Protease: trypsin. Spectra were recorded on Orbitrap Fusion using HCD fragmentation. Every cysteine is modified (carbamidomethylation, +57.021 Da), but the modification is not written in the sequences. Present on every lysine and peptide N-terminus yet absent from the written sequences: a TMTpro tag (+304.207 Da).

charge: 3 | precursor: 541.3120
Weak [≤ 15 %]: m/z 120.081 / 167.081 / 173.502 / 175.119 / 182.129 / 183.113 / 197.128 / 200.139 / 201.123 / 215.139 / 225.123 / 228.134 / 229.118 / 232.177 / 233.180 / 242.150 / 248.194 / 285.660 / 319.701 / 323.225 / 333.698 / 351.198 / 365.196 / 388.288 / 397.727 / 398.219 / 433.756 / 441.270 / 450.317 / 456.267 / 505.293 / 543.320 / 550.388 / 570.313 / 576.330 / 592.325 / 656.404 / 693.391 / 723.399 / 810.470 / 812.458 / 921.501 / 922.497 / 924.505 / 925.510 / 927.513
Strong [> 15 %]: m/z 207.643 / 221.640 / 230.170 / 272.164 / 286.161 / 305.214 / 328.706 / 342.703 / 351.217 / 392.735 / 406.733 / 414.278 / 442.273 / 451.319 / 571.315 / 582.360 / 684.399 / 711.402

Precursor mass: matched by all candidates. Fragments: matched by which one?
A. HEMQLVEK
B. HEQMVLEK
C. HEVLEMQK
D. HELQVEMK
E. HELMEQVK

Which one? D, HELQVEMK. Matched b and y fragment ions: 5 for A, 5 for B, 5 for C, 13 for D and 8 for E.

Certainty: confident, 99%
Ions assigned:
200.139: int. QV-CO
201.123: int. VE-CO
221.640: b1++
228.134: int. QV
229.118: int. VE
242.150: int. LQ
286.161: b2++
305.214: tag ion
333.698: b3-H2O++
342.703: b3++
397.727: b4-H2O++
398.219: b4-NH3++
406.733: b4++
414.278: a1
442.273: b1
451.319: y1
456.267: b5++
543.320: a2
571.315: b2
582.360: y2
656.404: a3
684.399: b3
693.391: y3-H2O
711.402: y3
810.470: y4
812.458: b4
921.501: y5-NH3